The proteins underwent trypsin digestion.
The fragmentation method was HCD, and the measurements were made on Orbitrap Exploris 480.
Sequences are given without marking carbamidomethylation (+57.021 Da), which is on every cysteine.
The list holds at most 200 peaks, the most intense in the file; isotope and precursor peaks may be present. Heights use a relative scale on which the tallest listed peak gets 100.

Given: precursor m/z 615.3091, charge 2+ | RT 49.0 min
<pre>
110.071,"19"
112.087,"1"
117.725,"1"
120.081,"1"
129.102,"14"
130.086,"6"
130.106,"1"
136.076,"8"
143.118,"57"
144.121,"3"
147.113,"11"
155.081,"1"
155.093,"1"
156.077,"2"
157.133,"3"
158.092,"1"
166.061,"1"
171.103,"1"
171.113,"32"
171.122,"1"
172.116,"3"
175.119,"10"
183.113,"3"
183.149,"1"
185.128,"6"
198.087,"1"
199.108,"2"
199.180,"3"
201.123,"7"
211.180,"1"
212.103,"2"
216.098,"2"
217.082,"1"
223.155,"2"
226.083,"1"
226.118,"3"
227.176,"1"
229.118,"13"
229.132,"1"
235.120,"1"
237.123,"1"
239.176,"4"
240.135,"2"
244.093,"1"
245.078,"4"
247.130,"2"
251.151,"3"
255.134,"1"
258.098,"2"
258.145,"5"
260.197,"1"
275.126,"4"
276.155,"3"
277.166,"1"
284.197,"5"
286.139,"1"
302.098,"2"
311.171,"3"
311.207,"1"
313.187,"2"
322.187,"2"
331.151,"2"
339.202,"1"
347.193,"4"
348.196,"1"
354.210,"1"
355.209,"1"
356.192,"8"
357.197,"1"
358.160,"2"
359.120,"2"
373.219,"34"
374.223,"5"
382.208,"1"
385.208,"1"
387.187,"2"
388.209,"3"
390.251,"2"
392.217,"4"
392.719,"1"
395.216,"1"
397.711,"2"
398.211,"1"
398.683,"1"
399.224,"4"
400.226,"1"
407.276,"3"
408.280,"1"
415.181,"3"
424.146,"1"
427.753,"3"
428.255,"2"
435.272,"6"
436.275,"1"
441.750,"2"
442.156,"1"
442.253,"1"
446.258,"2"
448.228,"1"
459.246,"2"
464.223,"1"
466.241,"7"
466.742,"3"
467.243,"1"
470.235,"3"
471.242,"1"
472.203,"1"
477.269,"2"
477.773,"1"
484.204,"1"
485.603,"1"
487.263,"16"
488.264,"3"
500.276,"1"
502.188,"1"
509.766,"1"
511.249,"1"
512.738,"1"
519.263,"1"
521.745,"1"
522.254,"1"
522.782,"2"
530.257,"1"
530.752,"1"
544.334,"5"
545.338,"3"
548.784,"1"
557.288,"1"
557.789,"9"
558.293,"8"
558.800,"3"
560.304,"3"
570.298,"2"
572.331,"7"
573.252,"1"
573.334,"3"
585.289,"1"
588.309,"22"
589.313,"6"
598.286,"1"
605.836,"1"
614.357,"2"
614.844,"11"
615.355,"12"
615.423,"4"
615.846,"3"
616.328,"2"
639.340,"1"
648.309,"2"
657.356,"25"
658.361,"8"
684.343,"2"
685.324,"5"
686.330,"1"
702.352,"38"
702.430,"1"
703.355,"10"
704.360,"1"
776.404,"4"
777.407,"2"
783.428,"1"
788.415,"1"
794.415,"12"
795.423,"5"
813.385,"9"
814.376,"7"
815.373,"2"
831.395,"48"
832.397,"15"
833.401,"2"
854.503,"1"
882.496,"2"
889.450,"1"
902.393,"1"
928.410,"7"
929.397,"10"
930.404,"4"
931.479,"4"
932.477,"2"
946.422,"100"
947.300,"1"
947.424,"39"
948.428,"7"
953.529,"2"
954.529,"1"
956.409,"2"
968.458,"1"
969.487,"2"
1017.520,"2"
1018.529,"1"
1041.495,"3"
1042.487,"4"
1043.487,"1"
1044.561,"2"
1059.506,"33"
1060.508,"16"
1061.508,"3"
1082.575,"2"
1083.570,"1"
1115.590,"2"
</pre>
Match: GLLDENTNPTR
Confidence: 99%
Other possibilities: n/a
PTMs: none; Formula: C50H84N16O20; Intensity explained: 62%; Cleavages seen: 8 of 10
Peak assignments: 112.087 -> R-NH3 immonium | 143.118 -> a_2+ | 144.121 -> a_2+ M+1 | 158.092 -> y_1-NH3+ | 171.113 -> b_2+ | 172.116 -> b_2+ M+1 | 175.119 -> y_1+ | 198.087 -> int NT-H2O | 199.108 -> int PT | 199.180 -> int LL-CO | 201.123 -> int LD-CO | 212.103 -> int NP | 216.098 -> int NT | 217.082 -> int DE-CO | 226.083 -> int EN-H2O | 227.176 -> int LL | 229.118 -> int LD | 244.093 -> int EN | 245.078 -> int DE | 284.197 -> b_3+ | 355.209 -> y_3-H2O+ | 356.192 -> y_3-NH3+ | 357.197 -> y_3-NH3+ M+1 | 358.160 -> int LDE | 359.120 -> int DEN | 373.219 -> y_3+ | 374.223 -> y_3+ M+1 | 399.224 -> b_4+ | 400.226 -> b_4+ M+1 | 470.235 -> y_4-NH3+ | 471.242 -> int LLDE | 472.203 -> int LDEN | 487.263 -> y_4+ | 488.264 -> y_4+ M+1 | 521.745 -> y_9-NH3++ | 530.257 -> y_9++ | 570.298 -> y_5-H2O+ | 588.309 -> y_5+ | 589.313 -> y_5+ M+1 | 684.343 -> y_6-H2O+ | 685.324 -> y_6-NH3+ | 686.330 -> y_6-NH3+ M+1 | 702.352 -> y_6+ | 703.355 -> y_6+ M+1 | 704.360 -> y_6+ M+2 | 813.385 -> y_7-H2O+ | 814.376 -> y_7-NH3+ | 815.373 -> y_7-NH3+ M+1 | 831.395 -> y_7+ | 832.397 -> y_7+ M+1 | 833.401 -> y_7+ M+2 | 928.410 -> y_8-H2O+ | 929.397 -> y_8-NH3+ | 930.404 -> y_8-NH3+ M+1 | 946.422 -> y_8+ | 947.424 -> y_8+ M+1 | 948.428 -> y_8+ M+2 | 1041.495 -> y_9-H2O+ | 1042.487 -> y_9-NH3+ | 1043.487 -> y_9-NH3+ M+1 | 1059.506 -> y_9+ | 1060.508 -> y_9+ M+1 | 1061.508 -> y_9+ M+2